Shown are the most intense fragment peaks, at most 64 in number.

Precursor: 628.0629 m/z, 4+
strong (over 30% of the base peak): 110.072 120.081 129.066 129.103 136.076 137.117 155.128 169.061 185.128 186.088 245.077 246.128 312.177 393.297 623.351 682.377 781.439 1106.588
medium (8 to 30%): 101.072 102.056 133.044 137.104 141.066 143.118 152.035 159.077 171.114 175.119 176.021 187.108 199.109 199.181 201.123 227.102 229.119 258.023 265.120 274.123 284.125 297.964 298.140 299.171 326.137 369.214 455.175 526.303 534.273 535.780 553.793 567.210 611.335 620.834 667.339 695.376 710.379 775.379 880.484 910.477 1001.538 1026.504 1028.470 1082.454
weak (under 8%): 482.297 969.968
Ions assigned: y1 at 185.128; y2 at 299.171; y4 at 526.303; y5 at 623.351; y5(2+) at 312.177; y6 at 710.379; y8 at 880.484; y10 at 1106.588; y10(2+) at 553.793; y14(3+) at 534.273; y20(3+) at 775.379; b2 at 186.088; b2-NH3 at 169.061; int. PEG at 284.125; Imm-Q at 101.072; Imm-E at 102.056; Imm-H at 110.072; Imm-C(cam) at 133.044
Sequence: GQC(+57.02)IIHAENDEK(+8.01)PEGLSPNLNR(+10.01)
Confidence in the match: fairly confident
Alternative assignments: none found
PTMs: carbamidomethylation on C3, a heavy SILAC label on K12 and a heavy SILAC label on R22 | Formula: C91[13C]12H167N27[15N]6O37S | Precursor error: +3.1 ppm | Intensity explained: 34% | Backbone bonds with an ion: 9 of 21 | Neutral mass: 2508.222 Da

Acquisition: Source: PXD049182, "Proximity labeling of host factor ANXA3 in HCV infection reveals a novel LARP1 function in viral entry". The study looks for host proteins near annexin A3 (ANXA3) in hepatitis C virus-infected hepatoma cells, using BioID2 proximity labeling with SILAC quantification. ANXA3-BioID2 or BioID2-only cells, HCV-infected or uninfected, were biotin-labeled. Conditions of this sample: organism: Homo sapiens; hepatitis C virus; strain: Huh7.5; material: cell lysate streptavidin pull-down; extract: biotinylated proteins, streptavidin enrichment, in-gel trypsin digest. Cleaved with trypsin. Acquisition: HCD on Q Exactive.